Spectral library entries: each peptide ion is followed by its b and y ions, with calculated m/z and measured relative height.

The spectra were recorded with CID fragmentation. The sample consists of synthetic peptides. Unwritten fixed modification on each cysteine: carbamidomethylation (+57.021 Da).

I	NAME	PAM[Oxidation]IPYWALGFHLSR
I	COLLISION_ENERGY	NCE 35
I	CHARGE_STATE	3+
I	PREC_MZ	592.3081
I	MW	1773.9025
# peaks
169.097;2 b2
175.119;4 y1
256.651;6 y4 2+
262.151;7 y2
316.133;22 b3
330.185;5 y5 2+
358.696;12 y6 2+
375.235;12 y3
415.238;19 y7 2+
429.217;23 b4
450.756;12 y8 2+
512.294;22 y4
526.269;10 b5
543.796;18 y9 2+
625.327;5 y10 2+
659.362;16 y5
673.854;100 y11 2+
689.333;18 b6
700.845;4 b12 2+
716.384;38 y6
730.396;45 y12 2+
757.387;6 b13 2+
800.903;16 b14 2+
803.914;47 y13 2+
829.468;19 y7
839.432;20 y14 2+
875.412;7 b7
900.505;7 y8
946.449;13 b8
1059.533;2 b9
1086.584;4 y9
1116.555;2 b10

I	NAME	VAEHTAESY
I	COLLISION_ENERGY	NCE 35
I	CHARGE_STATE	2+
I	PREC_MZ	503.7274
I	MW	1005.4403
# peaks
171.113;4 b2
182.081;41 y1
269.113;67 y2
269.635;7 b5 2+
354.153;1 y6 2+
369.674;3 b7 2+
398.156;6 y3
413.190;25 b8 2+
418.675;1 y7 2+
437.214;6 b4
469.193;4 y4
538.262;5 b5
570.241;4 y5
609.299;14 b6
707.299;3 y6
738.342;100 b7
825.374;64 b8
836.342;11 y7
907.379;3 y8

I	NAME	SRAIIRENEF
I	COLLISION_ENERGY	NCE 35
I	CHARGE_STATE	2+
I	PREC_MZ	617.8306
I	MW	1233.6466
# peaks
244.140;19 b2
315.178;5 b3
349.227;14 b6 2+
413.748;26 b7 2+
428.262;12 b4
470.770;23 b8 2+
535.291;100 b9 2+
538.214;2 y4
541.346;30 b5
574.315;5 y9 2+
694.315;14 y5
697.447;2 b6
807.400;21 y6
826.489;7 b7
920.484;16 y7
991.521;49 y8

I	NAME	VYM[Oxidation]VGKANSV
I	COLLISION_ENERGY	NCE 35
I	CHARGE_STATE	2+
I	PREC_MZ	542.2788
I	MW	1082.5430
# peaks
205.118;9 y2
263.139;40 b2
319.161;2 y3
390.198;5 y4
410.174;70 b3
411.213;72 y8 2+
440.223;7 b8 2+
483.739;47 b9 2+
492.745;49 y9 2+
509.243;65 b4
518.293;26 y5
566.264;14 b5
575.315;86 y6
674.383;84 y7
694.359;12 b6
765.396;9 b7
821.419;100 y8
879.439;26 b8
966.471;5 b9

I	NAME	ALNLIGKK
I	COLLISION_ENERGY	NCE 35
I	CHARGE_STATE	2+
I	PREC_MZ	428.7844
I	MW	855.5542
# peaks
147.113;5 y1
185.128;17 b2
275.208;2 y2
299.171;24 b3
332.229;25 y3
336.724;27 y6 2+
393.266;21 y7 2+
412.255;24 b4
445.313;36 y4
525.340;11 b5
558.397;23 y5
582.361;2 b6
672.440;100 y6
710.456;3 b7
785.524;1 y7

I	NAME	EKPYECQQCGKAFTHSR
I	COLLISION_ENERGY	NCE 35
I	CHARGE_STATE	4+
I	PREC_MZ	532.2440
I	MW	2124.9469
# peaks
240.126;8 y6 3+
262.151;1 y2
399.210;2 y3
452.243;2 y8 2+
468.200;6 b7 2+
493.891;6 y12 3+
500.258;6 y4
591.259;2 y14 3+
596.288;3 y10 2+
623.610;100 y15 3+
647.326;1 y5
660.317;2 y11 2+
718.363;1 y6
740.321;3 b12 2+
804.854;3 y13 2+

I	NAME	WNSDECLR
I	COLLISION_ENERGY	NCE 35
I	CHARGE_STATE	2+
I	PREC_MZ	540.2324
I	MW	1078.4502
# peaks
175.119;14 y1
288.203;11 y2
301.130;26 b2
388.162;4 b3
448.234;29 y3
503.188;4 b4
577.276;21 y4
632.231;4 b5
692.303;17 y5
779.335;100 y6
893.378;15 y7
905.346;2 b7

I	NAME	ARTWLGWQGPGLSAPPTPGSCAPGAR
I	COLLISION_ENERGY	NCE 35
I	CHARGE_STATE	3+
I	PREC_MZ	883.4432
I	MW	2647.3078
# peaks
400.230;4 y4
436.706;6 y9 2+
471.267;2 y5
535.756;2 y11 2+
584.282;100 y12 2+
619.801;7 y13 2+
628.357;4 b5
631.298;2 y6
662.352;7 b12 2+
663.317;3 y14 2+
685.378;3 b6
705.867;5 b13 2+
718.330;5 y7
719.859;2 y15 2+
741.386;38 b14 2+
775.352;2 y8
789.912;6 b15 2+
796.896;16 y17 2+
825.407;11 y18 2+
838.439;1 b16 2+
871.457;5 b7
872.404;19 y9
973.452;2 y10
982.476;2 y20 2+
999.516;7 b8
1010.987;3 y21 2+
1056.537;4 b9
1070.505;9 y11
1125.050;7 b22 2+
1167.557;57 y12
1237.605;2 b25 2+
1238.595;6 y13
1323.696;2 b12
1325.627;6 y14
1410.728;4 b13
1481.765;42 b14
1777.865;1 y19

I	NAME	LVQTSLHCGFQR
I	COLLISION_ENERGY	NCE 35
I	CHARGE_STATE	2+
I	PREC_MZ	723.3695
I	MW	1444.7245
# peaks
213.160;4 b2
303.178;3 y2
341.218;9 b3
402.682;4 y6 2+
442.266;5 b4
450.246;5 y3
459.224;2 y7 2+
470.239;1 b8 2+
498.750;2 b9 2+
502.740;6 y8 2+
507.267;24 y4
529.298;3 b5
553.264;15 y9 2+
572.284;4 b10 2+
617.293;40 y10 2+
636.314;3 b11 2+
642.382;10 b6
667.298;86 y5
779.441;27 b7
804.357;100 y6
917.441;39 y7
939.472;14 b8
996.493;3 b9
1004.473;47 y8
1105.521;42 y9
1143.562;6 b10
1233.579;14 y10
1271.620;11 b11

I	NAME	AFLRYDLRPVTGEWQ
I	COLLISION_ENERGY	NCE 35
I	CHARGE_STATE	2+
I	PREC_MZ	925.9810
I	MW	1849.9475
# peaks
488.298;4 b4
651.361;1 b5
695.385;3 b12 2+
760.386;15 y12 2+
766.388;100 b6
816.389;9 y7
852.946;8 b14 2+
879.472;3 b7
972.490;3 y8
1035.573;7 b8
1085.574;86 y9
1200.601;3 y10
1363.664;4 y11